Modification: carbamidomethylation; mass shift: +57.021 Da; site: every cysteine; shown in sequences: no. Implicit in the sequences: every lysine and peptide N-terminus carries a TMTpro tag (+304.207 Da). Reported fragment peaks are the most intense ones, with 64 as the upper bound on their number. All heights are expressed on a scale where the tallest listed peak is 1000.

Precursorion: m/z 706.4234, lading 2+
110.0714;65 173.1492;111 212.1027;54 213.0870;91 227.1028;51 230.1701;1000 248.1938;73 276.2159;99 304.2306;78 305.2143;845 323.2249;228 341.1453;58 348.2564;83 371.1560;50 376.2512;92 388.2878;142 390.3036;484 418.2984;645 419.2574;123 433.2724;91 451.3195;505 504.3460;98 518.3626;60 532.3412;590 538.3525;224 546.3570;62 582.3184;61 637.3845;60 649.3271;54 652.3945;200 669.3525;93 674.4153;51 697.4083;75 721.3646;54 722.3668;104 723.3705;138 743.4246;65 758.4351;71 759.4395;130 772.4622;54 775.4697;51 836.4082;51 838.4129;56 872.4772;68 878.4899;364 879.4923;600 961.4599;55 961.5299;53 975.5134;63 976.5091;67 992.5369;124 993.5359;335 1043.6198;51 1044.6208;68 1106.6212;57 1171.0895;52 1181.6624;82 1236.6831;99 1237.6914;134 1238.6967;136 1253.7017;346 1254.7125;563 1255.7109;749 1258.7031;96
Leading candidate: AGLQTADK - probable, 90%
PTMs: only the fixed ones
Chemical formula: C49[13C]14H108N12[15N]4O19
Monoisotopic mass: 1410.8328 Da
Precursor error: -0.4 ppm
Matched intensity: 18%
Backbone bonds with an ion: 6 of 7
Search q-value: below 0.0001
From protein: Arf-GAP domain and FG repeat-containing protein 1 (AGFG1, P52594)
Location: 319-326
Species: Homo sapiens
Measured neutral mass: 1410.832 Da
Fragment matches: 305.2143 intact tag, 348.2564 a1, 376.2512 b1, 433.2724 b2, 451.3195 y1, 518.3626 a3, 546.3570 b3, 637.3845 y3, 674.4153 b4, 758.4351 b5-NH3, 775.4697 b5, 961.5299 b7

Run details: The material is from Homo sapiens. The digest was prepared with trypsin. MS2 spectra: HCD, acquired on Orbitrap Exploris 480.